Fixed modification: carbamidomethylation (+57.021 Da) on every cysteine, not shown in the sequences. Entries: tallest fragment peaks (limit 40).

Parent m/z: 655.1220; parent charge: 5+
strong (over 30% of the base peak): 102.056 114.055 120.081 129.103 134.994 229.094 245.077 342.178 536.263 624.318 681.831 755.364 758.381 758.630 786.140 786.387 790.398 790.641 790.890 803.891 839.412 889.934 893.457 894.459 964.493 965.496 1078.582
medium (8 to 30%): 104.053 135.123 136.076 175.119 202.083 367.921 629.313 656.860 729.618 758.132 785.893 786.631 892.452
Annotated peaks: 175.12 y1 +R | 624.32 y10^2+ | 681.83 y11^2+ +D | 755.36 y12^2+ +F | 803.89 y13^2+ +P | 536.26 y13^3+ | 839.41 y14^2+ +A | 889.93 y15^2+ +T | 114.06 b1 +(+42.01)-A | 102.06 imm. E | 104.05 imm. M | 120.08 imm. F | 136.08 imm. Y
Sequence: (+42.01)-AEDMETKIKNYKTAPFDSRFPNQNQTR
How sure: probable
Competing matches: n/a
Calculated monoisotopic mass: 3270.5728 Da
Protein match: Cytochrome c oxidase subunit 6B1 (COX6B1, P14854)
Precursor neutral mass: 3270.574 Da

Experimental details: The biological material was derived from Homo sapiens. Proteins were proteolysed with trypsin. The method of fragmentation was HCD.